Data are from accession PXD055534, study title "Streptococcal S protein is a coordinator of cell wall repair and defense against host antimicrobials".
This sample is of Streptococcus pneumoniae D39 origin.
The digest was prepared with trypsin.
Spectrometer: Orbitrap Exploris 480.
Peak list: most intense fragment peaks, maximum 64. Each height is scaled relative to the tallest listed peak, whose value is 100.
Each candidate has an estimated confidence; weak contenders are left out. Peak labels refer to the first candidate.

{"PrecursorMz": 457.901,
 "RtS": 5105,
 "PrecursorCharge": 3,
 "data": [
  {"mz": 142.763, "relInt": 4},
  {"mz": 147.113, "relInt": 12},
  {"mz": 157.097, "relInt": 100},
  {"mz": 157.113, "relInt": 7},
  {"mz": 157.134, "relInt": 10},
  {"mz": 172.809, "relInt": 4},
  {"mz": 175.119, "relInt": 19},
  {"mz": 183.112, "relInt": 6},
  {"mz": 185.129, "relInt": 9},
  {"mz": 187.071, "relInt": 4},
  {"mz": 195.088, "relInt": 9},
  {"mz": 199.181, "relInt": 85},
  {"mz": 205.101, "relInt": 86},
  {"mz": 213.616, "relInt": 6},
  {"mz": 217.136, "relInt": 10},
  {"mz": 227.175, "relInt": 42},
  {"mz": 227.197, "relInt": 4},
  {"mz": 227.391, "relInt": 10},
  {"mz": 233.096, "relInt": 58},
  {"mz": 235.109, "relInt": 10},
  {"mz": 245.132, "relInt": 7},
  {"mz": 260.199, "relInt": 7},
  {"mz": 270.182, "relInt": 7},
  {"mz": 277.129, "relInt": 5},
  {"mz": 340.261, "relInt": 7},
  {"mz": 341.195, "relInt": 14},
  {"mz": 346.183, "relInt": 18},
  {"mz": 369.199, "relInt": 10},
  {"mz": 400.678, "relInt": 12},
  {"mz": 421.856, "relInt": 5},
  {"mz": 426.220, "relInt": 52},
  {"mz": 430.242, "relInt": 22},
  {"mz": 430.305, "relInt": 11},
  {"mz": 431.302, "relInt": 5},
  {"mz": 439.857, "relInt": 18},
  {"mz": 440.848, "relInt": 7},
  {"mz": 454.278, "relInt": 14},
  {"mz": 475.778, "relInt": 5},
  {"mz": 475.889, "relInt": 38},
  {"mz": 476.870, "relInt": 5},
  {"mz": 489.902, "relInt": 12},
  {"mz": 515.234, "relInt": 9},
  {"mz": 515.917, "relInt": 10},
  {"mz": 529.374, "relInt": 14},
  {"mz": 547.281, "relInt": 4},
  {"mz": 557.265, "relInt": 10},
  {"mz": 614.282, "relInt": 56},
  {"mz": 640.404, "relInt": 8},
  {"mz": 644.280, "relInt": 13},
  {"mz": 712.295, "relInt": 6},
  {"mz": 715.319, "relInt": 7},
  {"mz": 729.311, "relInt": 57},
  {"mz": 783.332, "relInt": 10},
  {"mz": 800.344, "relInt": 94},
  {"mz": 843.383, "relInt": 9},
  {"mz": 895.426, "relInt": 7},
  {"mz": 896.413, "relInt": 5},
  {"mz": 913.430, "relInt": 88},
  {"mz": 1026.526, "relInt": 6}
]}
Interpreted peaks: 175.119 y1, 369.199 y3, 426.220 y4, 213.616 y4(2+), 557.265 y5, 614.282 y6, 729.311 y7, 800.344 y8, 400.678 y8(2+), 913.430 y9, 1026.526 y10, 233.096 b2, 346.183 b3, 712.295 y7-17, 783.332 y8-17, 895.426 y9-18, 896.413 y9-17, 205.101 a2, 157.134 internal LA-28, 185.129 internal LA, 187.071 internal AD, 195.088 internal GH, 199.181 internal II-28, 217.136 internal MI-28, 227.175 internal II, 245.132 internal MI, 340.261 internal IIL
Peptide call: TMIILADGMGGHR
Probability: 99%
Mods: none | Chemical formula: C57H98N18O17S2 | Calculated monoisotopic mass: 1370.6799 Da | Matched intensity: 66% | Backbone bonds with an ion: 10 of 12 | Protein: Protein phosphatase PhpP (phpP, Q04J42) | Measured neutral mass: 1370.681 Da | Order taken from the database: T1-M2, G11-H12